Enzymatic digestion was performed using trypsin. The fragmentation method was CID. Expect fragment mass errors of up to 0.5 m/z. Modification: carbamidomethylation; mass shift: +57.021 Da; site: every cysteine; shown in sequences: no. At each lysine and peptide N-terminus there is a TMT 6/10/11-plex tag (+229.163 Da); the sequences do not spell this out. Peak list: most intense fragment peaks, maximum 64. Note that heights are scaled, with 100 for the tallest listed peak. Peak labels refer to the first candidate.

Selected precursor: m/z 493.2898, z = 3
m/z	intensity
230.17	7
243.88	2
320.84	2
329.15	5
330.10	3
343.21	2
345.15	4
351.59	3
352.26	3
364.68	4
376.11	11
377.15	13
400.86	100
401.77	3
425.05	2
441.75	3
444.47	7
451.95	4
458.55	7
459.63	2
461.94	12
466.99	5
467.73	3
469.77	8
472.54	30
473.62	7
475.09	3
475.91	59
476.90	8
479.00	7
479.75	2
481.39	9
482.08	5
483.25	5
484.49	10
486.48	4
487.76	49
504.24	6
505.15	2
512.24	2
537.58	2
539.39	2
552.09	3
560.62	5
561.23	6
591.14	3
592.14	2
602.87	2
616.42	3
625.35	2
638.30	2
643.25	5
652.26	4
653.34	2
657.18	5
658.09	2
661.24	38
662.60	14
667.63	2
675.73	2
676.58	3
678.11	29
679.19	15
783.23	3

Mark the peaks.
  400.86 b4^2+
  487.76 b6^2+
  678.11 y4
  679.19 y4 M+1
  376.11 y1
  481.39 y6-18^2+ or b2-18
  504.24 y2
  505.15 y2 M+1

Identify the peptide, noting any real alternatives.
- RLWDSSQK, probability 85%
- none of these, probability 15%

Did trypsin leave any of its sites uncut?
1, C-terminal to R1.